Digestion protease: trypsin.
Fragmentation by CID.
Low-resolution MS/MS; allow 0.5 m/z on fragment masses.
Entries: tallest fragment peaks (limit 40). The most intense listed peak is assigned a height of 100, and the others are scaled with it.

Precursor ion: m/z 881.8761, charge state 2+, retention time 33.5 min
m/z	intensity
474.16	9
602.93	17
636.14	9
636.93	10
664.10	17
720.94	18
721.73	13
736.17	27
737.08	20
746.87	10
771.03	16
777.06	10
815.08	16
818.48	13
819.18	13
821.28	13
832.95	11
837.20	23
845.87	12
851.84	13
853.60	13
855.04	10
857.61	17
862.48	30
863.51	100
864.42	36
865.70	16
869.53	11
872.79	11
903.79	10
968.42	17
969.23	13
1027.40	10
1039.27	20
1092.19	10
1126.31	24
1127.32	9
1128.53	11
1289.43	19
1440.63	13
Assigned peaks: 736.17 y8 | 837.20 y9 +T | 968.42 y10 +M | 1039.27 y11 +A | 1126.31 y12 +S | 1289.43 y13 +Y | 474.16 b5 | 1027.40 b10 | 819.18 y9-H2O | 777.06 b8-H2O | 872.79 p-H2O 2+ | 969.23 y10 isotope | 1127.32 y12 isotope
Peptide call: ADSAEYSAMTTGGQ[Deamidated]SSAK
How sure: 80%